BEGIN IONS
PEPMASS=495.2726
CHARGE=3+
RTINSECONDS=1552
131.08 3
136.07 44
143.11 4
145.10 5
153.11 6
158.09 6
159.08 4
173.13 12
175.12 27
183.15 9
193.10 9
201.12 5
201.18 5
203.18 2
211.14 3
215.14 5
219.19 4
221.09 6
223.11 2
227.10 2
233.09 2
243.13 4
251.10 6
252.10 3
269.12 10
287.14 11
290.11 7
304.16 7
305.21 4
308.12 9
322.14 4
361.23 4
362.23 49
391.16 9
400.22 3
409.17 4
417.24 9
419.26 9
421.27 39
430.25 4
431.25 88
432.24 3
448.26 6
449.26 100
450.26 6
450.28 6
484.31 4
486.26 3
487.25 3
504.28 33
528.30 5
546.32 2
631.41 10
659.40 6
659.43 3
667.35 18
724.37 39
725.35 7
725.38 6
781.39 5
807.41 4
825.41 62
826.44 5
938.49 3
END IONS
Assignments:
449.26,b2
431.25,b2-H2O
825.41,y7
362.23,b1
136.07,imm. Y
421.27,a2
724.37,y6
504.28,y4
175.12,y1
667.35,y5
173.13,SI-CO internal
287.14,y2-NH3
631.41,a4
193.10,GY-CO internal
308.12,GYS internal
417.24,y3
304.16,y2
290.11,GYS-H2O internal
659.40,b4
158.09,y1-NH3
221.09,GY internal
251.10,YS internal
528.30,b3-H2O
201.12,SI internal
215.14,IT internal
807.41,y7-H2O
409.17,TGYS internal
159.08,TG internal
243.13,IE internal
322.14,TGY internal
938.49,y8
131.08,TG-CO internal
400.22,y3-NH3
486.26,y4-H2O
487.25,y4-NH3
233.09,YS-H2O internal
223.11,YS-CO internal
546.32,b3
Assignment: (+304.21)-GSPITGYSIER
Certainty: 99%
Not ruled out: nothing close
Monoisotopic mass: 1482.7985 Da | Precursor error: -1.7 ppm | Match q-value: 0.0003 | Measured neutral mass: 1482.796 Da | Order not shown by the fragments: none

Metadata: Source species: Felis catus. Sample conditions: time: 7 days post-infection. The proteins underwent trypsin digestion. Instrument: TripleTOF 5600.